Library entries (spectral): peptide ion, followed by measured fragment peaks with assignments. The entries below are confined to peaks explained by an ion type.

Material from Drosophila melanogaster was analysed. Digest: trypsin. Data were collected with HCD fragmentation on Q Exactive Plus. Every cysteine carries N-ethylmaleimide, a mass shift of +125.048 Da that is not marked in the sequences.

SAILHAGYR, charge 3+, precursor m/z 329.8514
peak 86.097 836 "imm L/I"
peak 110.072 285 "imm H"
peak 131.082 929 "a2"
peak 136.076 54 "imm Y"
peak 157.134 179 "internal AI-CO"
peak 159.077 262 "b2"
peak 175.119 94 "y1"
peak 185.128 122 "internal AI"
peak 199.181 177 "internal IL-CO"
peak 209.104 50 "internal HA"
peak 223.156 34 "internal LH-CO"
peak 227.176 41 "internal IL"
peak 251.150 119 "internal LH"
peak 302.154 999 "y5^2+"
peak 358.696 444 "y6^2+"
peak 364.235 85 "internal ILH"
peak 395.204 152 "y3"
peak 415.238 203 "y7^2+"
peak 450.757 129 "y8^2+"
peak 466.241 487 "y4"
peak 603.300 333 "y5"
peak 716.384 112 "y6"
How sure: very strong, 99%

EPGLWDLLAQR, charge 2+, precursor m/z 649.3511
peak 102.055 71 "a1"
peak 143.118 544 "internal GL-CO"
peak 157.134 36 "internal LA-CO"
peak 159.092 187 "imm W"
peak 171.113 52 "internal GL"
peak 175.119 204 "y1"
peak 185.128 58 "internal LA"
peak 199.108 94 "a2"
peak 209.092 142 "b2-H2O"
peak 227.103 39 "b2"
peak 284.124 40 "b3"
peak 302.114 47 "internal WD"
peak 303.178 124 "y2"
peak 374.215 393 "y3"
peak 379.198 426 "b4-H2O"
peak 397.208 40 "b4"
peak 442.736 60 "y7-NH3^2+"
peak 451.249 38 "y7^2+"
peak 487.299 317 "y4"
peak 565.278 403 "b5-H2O"
peak 584.828 126 "y10^2+"
peak 600.383 328 "y5"
peak 680.306 119 "b6-H2O"
peak 715.410 999 "y6"
peak 793.389 48 "b7-H2O"
peak 901.490 783 "y7"
peak 1071.598 128 "y9"
How sure: very strong, 99%

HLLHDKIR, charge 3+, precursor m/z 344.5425
peak 84.082 68 "imm K-NH3"
peak 86.097 150 "imm L/I"
peak 88.040 32 "imm D"
peak 110.072 999 "imm H"
peak 112.087 24 "imm R-NH3"
peak 158.093 18 "y1-NH3"
peak 175.119 182 "y1"
peak 200.140 48 "y3-NH3^2+"
peak 208.653 48 "y3^2+"
peak 223.156 121 "a2"
peak 244.130 17 "internal DK"
peak 251.151 534 "b2"
peak 253.094 21 "internal HD"
peak 266.167 132 "y4^2+"
peak 288.203 192 "y2"
peak 308.664 201 "b5^2+"
peak 334.696 297 "y5^2+"
peak 338.539 124 "prec-H2O^3+"
peak 346.224 153 "b3-H2O"
peak 364.234 143 "b3"
peak 372.712 49 "b6^2+"
peak 391.238 178 "y6^2+"
peak 416.298 267 "y3"
peak 447.780 213 "y7^2+"
peak 473.300 19 "a4"
peak 501.293 20 "b4"
peak 514.299 33 "y4-NH3"
peak 616.320 24 "b5"
peak 668.382 54 "y5"
How sure: very strong, 99%

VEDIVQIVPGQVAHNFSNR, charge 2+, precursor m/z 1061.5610
peak 175.119 26 "y1"
peak 228.134 28 "internal VQ"
peak 229.118 36 "b2"
peak 328.187 22 "internal DIV"
peak 341.219 75 "internal IVQ"
peak 344.145 116 "b3"
peak 429.234 61 "a4"
peak 440.287 34 "internal VQIV"
peak 457.229 137 "b4"
peak 523.262 28 "y4"
peak 528.303 25 "a5"
peak 556.297 111 "b5"
peak 613.805 45 "y11^2+"
peak 637.307 55 "y5"
peak 666.347 37 "b6-H2O"
peak 667.333 25 "b6-NH3"
peak 684.357 150 "b6"
peak 769.450 40 "a7"
peak 774.364 40 "y6"
peak 775.398 24 "y14-NH3^2+"
peak 783.909 39 "y14^2+"
peak 784.418 52 "y14^2+ isotope"
peak 797.441 214 "b7"
peak 845.401 67 "y7"
peak 889.988 34 "y16^2+"
peak 896.509 94 "b8"
peak 944.470 39 "y8"
peak 1053.051 58 "prec-NH3^2+"
peak 1129.550 41 "y10"
peak 1209.585 27 "y11-NH3"
peak 1226.603 999 "y11"
peak 1325.672 287 "y12"
peak 1438.754 122 "y13"
peak 1566.815 100 "y14"
peak 1665.890 39 "y15"
How sure: very strong, 99%